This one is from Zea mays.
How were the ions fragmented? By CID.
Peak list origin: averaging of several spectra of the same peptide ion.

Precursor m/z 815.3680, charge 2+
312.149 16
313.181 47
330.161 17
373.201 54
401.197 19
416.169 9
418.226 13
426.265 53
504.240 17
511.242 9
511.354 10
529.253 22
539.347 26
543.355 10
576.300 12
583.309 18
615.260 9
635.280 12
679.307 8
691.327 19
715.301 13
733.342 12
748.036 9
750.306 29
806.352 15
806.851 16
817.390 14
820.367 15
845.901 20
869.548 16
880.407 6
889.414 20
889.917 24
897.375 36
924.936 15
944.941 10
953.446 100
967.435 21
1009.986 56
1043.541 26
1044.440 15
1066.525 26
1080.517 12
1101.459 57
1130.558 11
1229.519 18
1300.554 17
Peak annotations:
m/z 373.201: y3
m/z 504.240: y4
m/z 635.280: y5
m/z 750.306: y6
m/z 897.375: y7
m/z 1044.440: y8
m/z 1101.459: y9
m/z 1229.519: y10
m/z 615.260: y10^2
m/z 1300.554: y11
m/z 715.301: y12^2
m/z 330.161: b3
m/z 401.197: b4
m/z 529.253: b5
m/z 733.342: b7
m/z 880.407: b8
m/z 312.149: b3-H2O
m/z 511.242: b5-H2O
m/z 806.352: p-H2O^2
m/z 806.851: p-NH3^2
m/z 416.169: int SEAQ
Putative peptide: LSEAQGFFDMMPEK, confident
Modifications: none; Molecular formula: C72H108N16O23S2; Matched intensity: 41%; Residues whose order the peaks leave open: L1-S2, P12-K14